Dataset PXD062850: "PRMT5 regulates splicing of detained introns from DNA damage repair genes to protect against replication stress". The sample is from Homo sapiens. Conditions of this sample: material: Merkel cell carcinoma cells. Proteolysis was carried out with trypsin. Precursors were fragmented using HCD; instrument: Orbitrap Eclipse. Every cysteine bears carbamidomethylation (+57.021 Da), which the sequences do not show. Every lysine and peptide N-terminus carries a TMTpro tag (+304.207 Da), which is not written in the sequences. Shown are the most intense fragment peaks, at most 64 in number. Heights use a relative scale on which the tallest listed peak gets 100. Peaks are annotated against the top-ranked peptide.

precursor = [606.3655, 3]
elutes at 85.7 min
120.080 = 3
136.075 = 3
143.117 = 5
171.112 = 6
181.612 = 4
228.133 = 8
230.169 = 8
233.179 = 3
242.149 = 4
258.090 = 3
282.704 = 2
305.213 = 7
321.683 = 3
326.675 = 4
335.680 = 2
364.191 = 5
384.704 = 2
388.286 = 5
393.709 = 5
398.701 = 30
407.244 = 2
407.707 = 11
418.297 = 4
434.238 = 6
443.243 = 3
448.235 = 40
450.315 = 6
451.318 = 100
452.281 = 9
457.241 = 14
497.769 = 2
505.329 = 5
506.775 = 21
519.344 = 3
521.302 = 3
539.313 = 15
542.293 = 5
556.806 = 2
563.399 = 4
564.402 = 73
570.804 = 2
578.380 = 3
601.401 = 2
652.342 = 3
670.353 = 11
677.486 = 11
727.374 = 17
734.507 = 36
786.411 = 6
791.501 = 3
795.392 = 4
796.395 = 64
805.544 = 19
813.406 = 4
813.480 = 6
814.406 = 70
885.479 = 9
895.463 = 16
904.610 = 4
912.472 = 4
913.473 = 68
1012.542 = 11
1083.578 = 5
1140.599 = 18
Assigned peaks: {"y1 +K": 451.318, "y2 +L": 564.402, "y2^2": 282.704, "y3 +L": 677.486, "y4 +G": 734.507, "y5 +A": 805.544, "y6 +V": 904.610, "b1 +F": 452.281, "b2 +S": 539.313, "b3 +M": 670.353, "b4 +G": 727.374, "b5 +S": 814.406, "b6 +V": 913.473, "b7 +V": 1012.542, "b8 +A": 1083.578, "b9 +G": 1140.599, "b2-H2O": 521.302, "b3-H2O": 652.342, "b5-H2O": 796.395, "b6-H2O": 895.463, "a5": 786.411, "a6": 885.479, "int VA-CO": 143.117, "int VA": 171.112, "int VAG": 228.133, "int AGL": 242.149, "F immonium": 120.080, "cleaved tag": 305.213}
Sequence: FSMGSVVAGLLK
Certainty: near certain, 99%
Not ruled out: none found
Mods: only the fixed ones; Molecular formula: C71[13C]14H143N15[15N]4O21S; Calculated monoisotopic mass: 1816.0778 Da; Precursor error: -1.7 ppm; Share of listed intensity explained: 72%; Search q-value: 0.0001; From protein: Complex I assembly factor ACAD9, mitochondrial (ACAD9, Q9H845); Precursor neutral mass: 1816.075 Da; Order not fixed by the main ion series: none